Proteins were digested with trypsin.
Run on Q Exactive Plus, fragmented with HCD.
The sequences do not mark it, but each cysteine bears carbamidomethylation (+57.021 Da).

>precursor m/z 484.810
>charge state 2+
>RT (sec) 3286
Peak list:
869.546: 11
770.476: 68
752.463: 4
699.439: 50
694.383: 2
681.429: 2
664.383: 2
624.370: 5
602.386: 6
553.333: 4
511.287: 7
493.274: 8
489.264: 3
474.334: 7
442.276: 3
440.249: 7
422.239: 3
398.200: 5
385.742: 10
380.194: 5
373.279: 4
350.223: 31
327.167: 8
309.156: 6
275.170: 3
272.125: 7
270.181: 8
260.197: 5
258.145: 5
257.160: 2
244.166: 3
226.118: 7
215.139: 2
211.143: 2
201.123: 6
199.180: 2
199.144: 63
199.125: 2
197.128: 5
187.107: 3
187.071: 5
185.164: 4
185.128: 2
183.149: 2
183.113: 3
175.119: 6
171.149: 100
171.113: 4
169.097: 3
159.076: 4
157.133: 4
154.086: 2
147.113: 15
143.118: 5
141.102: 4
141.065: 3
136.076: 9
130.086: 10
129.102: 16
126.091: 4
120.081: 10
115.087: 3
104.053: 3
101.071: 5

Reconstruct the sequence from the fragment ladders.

Precursor m/z 484.810, charge 2+, neutral mass 967.605 Da.

y-ion series, C-terminus onward, starting at 19.018 (water plus a proton):
y1 147.113: +128.095 = K
y2 260.197: +113.084 = L/I
y3 373.279: +113.082 = L/I
y5 602.386: +229.107 = perhaps Q + T (order unknown)
y6 699.439: +97.053 = P
y7 770.476: +71.037 = A
y8 869.546: +99.070 = V
Step from the last y ion to MH+: 99.07 = V

b series read N-terminus first; origin at a proton (1.007):
b2 199.144: +198.137 = a gap consistent with V + V
b3 270.181: +71.037 = A

The steps fix VVAP[gap 229.107]LLK, where a mass stands for residues that they leave open. Mass does not tell L from I, so L stands for either.

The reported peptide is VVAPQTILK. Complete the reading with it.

QT accounts for the 229.107 gap (calc. 229.106).
Its calculated mass is 967.607 Da, and the precursor gives 967.605.

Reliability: almost certain
Annotation:
- 101.071: immonium Q
- 129.102: y1-H2O
- 130.086: y1-NH3
- 141.102: internal AP-CO
- 143.118: internal VA-CO
- 147.113: y1
- 169.097: internal AP
- 171.113: internal VA
- 171.149: a2
- 197.128: internal TI-H2O
- 199.144: b2
- 215.139: internal TI
- 226.118: internal PQ
- 260.197: y2
- 270.181: b3
- 309.156: internal PQT-H2O
- 327.167: internal PQT
- 350.223: y6(2+)
- 373.279: y3
- 385.742: y7(2+)
- 398.200: internal APQT
- 440.249: internal PQTI
- 553.333: internal PQTIL
- 602.386: y5
- 681.429: y6-H2O
- 699.439: y6
- 752.463: y7-H2O
- 770.476: y7
- 869.546: y8